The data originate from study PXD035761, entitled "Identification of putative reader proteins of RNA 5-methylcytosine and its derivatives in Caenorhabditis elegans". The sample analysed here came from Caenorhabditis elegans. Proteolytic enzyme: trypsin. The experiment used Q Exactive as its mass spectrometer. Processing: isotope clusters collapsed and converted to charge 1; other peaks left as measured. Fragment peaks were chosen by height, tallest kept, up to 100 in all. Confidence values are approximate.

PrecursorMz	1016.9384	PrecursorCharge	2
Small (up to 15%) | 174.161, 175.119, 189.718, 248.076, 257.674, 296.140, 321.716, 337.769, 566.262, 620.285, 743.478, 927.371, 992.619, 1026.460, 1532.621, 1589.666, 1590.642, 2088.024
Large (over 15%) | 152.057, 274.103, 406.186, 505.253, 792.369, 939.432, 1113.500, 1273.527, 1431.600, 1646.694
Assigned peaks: 175.119 y1 +R | 406.186 y3 +C[Carbamidomethyl]A | 505.253 y4 +V | 620.285 y5 +D | 792.369 y7 +TA | 939.432 y8 +F | 1026.460 y9 +S | 1113.500 y10 +S | 1273.527 y11 +C[Carbamidomethyl] | 1431.600 y13 +GT | 1589.666 y15 +GT | 1646.694 y16 +G | 274.103 b3 +TGD
Putative peptide: TGDLGGTGTC[Carbamidomethyl]SSFTADVC[Carbamidomethyl]AR (very high)
Modifications: carbamidomethylation on C10 and carbamidomethylation on C18
Calculated mass: 2031.8626 Da
Mass error: -0.2 ppm
Matched intensity: 67%
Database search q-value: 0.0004
From protein: Probable isocitrate dehydrogenase [NAD] subunit alpha, mitochondrial (idha-1, Q93714)
Protein positions: 334-353
Species: Caenorhabditis elegans
Order not fixed by the main ion series: T1-D3, G6-T7, G8-T9, T14-A15, C18-A19